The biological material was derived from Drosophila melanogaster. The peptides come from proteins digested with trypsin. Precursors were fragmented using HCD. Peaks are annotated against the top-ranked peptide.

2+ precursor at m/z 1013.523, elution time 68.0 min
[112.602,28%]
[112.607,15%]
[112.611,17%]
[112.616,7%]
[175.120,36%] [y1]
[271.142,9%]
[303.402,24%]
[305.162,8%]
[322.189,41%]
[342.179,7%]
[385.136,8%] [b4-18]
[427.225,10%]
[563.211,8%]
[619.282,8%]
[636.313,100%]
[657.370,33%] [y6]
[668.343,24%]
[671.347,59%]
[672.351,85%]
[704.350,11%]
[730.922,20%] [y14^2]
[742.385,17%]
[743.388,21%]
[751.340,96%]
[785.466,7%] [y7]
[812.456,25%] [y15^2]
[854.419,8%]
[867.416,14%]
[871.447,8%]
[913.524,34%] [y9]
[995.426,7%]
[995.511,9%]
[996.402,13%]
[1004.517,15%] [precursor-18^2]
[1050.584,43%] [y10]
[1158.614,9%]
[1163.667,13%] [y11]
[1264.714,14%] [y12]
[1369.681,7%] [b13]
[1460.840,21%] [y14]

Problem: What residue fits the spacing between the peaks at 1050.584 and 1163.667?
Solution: The residue matching the gap of 113.083 is leucine or isoleucine (L/I), residue mass 113.084.

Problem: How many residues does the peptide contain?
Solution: It has 19 residues.

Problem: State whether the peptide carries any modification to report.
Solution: None to report.

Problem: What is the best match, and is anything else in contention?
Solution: EGTDYPVTIHGAKPGQTVR 0.99

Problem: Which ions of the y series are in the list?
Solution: y1, y6, y7, y9, y10, y11, y12, y14 and y15.